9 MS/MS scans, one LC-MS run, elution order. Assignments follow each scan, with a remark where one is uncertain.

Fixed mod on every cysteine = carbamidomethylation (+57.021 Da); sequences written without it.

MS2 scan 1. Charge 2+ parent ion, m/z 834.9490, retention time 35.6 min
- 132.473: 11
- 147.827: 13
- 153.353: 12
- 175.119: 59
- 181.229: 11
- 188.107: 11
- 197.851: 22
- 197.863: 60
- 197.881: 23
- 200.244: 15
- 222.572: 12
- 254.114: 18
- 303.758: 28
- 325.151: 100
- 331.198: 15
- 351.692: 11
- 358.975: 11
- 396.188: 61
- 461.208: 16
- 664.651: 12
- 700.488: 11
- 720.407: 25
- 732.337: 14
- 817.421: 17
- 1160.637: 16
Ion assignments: no ion series assigned
Best match: not identified

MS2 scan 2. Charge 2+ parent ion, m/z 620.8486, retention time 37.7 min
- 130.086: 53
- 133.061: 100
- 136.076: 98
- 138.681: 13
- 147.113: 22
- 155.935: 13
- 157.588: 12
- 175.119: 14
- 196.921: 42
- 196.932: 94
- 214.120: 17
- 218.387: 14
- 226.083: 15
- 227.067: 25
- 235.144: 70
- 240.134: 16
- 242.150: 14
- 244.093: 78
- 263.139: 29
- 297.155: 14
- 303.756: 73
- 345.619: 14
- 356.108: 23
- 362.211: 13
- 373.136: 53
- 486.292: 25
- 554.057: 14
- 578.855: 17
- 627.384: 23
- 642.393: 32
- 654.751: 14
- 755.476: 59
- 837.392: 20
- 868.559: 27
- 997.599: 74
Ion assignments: y1 +K at 147.113; y4 +PLE at 486.292; y5 +R at 642.393; y6 +L at 755.476; y7 +I at 868.559; y8 +E at 997.599; b2 +DQ at 244.093; b3 +E at 373.136; y1-NH3 at 130.086; b2-H2O at 226.083; b2-NH3 at 227.067; b3-NH3 at 356.108
Best match: DQEILRPLEK
Confidence: 0.99
Competing matches: nothing close
Formula: C54H93N15O18
Protein: Nestin (NES, F6YXF3)
Protein positions: 958-967

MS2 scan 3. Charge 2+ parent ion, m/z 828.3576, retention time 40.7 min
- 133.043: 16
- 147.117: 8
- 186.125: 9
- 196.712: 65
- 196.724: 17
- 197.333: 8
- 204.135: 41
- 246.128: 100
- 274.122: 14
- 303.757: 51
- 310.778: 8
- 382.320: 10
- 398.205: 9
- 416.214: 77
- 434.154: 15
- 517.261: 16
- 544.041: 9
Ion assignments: y2 +GK at 204.135; y4 +PD at 416.214; y5 +T at 517.261; b2 +CL at 274.122; b3 +C at 434.154; y2-H2O at 186.125; y4-H2O at 398.205; a1 at 133.043; a2 at 246.128
Best match: CLCNEGYELTPDGK
Confidence: 0.90
Competing matches: nothing close
Formula: C68H106N18O26S2
Protein: Fibrillin-2 (FBN2, F6ZXJ2)
Protein positions: 1999-2012

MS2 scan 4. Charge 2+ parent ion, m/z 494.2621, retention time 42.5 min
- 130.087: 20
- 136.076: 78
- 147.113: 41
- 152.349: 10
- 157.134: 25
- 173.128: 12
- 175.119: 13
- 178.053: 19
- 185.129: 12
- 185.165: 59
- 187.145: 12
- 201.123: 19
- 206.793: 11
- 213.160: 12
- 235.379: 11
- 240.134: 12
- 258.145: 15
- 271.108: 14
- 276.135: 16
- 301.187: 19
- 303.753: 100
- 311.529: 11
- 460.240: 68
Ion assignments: no ion series assigned
Best match: not identified

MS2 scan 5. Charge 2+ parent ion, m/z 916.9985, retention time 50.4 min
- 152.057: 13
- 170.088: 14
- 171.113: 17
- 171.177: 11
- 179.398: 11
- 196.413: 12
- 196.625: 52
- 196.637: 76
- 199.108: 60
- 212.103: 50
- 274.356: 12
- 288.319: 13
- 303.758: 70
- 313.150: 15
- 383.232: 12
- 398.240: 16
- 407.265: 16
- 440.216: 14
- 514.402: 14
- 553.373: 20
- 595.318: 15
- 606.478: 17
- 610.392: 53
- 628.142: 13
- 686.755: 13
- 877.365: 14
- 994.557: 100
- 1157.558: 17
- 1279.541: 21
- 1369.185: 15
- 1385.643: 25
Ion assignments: no ion series assigned
Best match: none found

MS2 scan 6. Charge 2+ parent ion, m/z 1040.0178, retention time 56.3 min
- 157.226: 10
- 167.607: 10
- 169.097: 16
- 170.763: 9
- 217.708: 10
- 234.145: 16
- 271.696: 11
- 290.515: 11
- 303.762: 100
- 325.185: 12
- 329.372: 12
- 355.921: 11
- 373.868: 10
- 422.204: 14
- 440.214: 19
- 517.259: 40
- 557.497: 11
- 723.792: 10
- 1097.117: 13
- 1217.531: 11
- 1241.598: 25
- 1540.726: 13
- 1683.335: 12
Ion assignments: y2 +SK at 234.145; y5 +GPE at 517.259; y12 at 1241.598; y15 +GLE at 1540.726; b5 at 440.214; b5-H2O at 422.204; internal-PAVG at 325.185
Best match: GDVPAVGLEGPDVDLQGPESK
Confidence: 0.90
Competing matches: nothing close
Formula: C89H143N23O34
Protein: AHNAK nucleoprotein (AHNAK, A0A3Q2HJF2)
Protein positions: 5199-5219

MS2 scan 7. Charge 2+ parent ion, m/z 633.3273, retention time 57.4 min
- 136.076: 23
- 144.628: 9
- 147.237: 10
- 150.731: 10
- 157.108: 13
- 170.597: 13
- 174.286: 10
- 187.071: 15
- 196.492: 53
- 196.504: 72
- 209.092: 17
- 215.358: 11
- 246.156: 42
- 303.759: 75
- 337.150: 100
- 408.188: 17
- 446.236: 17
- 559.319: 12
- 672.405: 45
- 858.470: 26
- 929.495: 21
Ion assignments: y2 +AR at 246.156; y4 +AE at 446.236; y5 +L at 559.319; y6 +L at 672.405; y8 +GE at 858.470; b2 +(pyro)-QP at 209.092; b3 +Q at 337.150; b4 +A at 408.188; y1-H2O at 157.108; internal-GE at 187.071
Best match: (pyro)-QPQAGELLAEAR
Confidence: 0.99
Competing matches: nothing close
Formula: C54H88N16O19
Protein: Galactokinase 1 (GALK1, F7DHW2)
Protein positions: 6-17

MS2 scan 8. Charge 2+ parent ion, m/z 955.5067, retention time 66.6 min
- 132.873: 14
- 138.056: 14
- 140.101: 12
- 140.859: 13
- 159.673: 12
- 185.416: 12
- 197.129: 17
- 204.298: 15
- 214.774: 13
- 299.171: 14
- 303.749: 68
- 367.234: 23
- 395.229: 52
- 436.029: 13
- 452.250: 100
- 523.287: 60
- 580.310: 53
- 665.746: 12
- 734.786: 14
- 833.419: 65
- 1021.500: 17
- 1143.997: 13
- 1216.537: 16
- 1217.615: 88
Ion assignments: y7 at 833.419; y9 +ST at 1021.500; y11 +PV at 1217.615; b4 at 395.229; b5 +G at 452.250; b6 +A at 523.287; b7 +G at 580.310; a4 at 367.234; internal-PV at 197.129; internal-LGAG at 299.171
Best match: (pyro)-QAVLGAGLPVSTPCTTINK
Confidence: 0.90
Competing matches: nothing close
Formula: C83H140N22O27S
Protein: Acetyl-CoA acetyltransferase, mitochondrial (ACAT1, F7CE45)
Protein positions: 106-124

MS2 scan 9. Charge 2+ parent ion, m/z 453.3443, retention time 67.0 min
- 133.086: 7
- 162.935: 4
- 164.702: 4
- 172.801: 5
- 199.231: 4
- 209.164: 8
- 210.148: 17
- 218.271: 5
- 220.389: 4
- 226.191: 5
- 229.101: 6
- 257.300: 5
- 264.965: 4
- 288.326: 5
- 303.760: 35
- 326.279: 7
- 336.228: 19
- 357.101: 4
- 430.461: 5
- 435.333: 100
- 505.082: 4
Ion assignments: no ion series assigned
Best match: unassigned

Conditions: The sample was taken from Equus caballus. Sample details: material: dental pulp of cheek tooth; extract: guanidine hydrochloride extract. Protease: trypsin. Acquired on Q Exactive HF.